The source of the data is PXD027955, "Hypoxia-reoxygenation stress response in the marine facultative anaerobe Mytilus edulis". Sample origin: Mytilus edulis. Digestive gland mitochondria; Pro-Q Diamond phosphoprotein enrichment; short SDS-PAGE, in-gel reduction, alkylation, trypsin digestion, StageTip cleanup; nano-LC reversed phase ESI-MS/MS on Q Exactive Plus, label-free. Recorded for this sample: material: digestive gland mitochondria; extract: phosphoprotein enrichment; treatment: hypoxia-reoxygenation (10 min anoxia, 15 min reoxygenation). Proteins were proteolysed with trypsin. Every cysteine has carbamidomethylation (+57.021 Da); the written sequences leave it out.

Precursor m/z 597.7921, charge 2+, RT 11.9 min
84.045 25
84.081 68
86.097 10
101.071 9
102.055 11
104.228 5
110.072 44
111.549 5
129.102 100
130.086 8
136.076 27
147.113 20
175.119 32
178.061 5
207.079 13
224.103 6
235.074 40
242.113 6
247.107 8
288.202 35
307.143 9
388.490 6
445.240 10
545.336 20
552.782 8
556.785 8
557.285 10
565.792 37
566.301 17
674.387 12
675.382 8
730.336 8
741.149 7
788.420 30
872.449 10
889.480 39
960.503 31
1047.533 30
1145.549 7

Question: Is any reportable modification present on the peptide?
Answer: Reportable modification: yes; oxidation on M1.

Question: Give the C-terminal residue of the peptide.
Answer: R, that is, arginine.

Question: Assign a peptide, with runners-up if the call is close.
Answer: M(ox)SATNEKEIR (very high)

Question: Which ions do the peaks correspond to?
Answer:
175.12	y1
288.20	y2
545.34	y4
674.39	y5
788.42	y6
889.48	y7
445.24	y7++
960.50	y8
1047.53	y9
235.07	b2
872.45	y7-NH3
242.11	b3-CH4SO
207.08	a2
565.79	parent-CH4SO++
84.05	E-H2O immonium
84.08	K-NH3 immonium
86.10	L/I immonium
102.06	E immonium

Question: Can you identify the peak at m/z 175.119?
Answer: The ion observed at m/z 175.119 is y1. It represents the last residue (R), charge 1+.

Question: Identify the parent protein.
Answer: Oligomycin sensitivity conferral protein (MEDL_12134, A0A8S3QNZ0), residues 145 to 154.

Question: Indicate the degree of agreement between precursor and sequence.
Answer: theoretical_mz=597.7928; error=-1.2 ppm.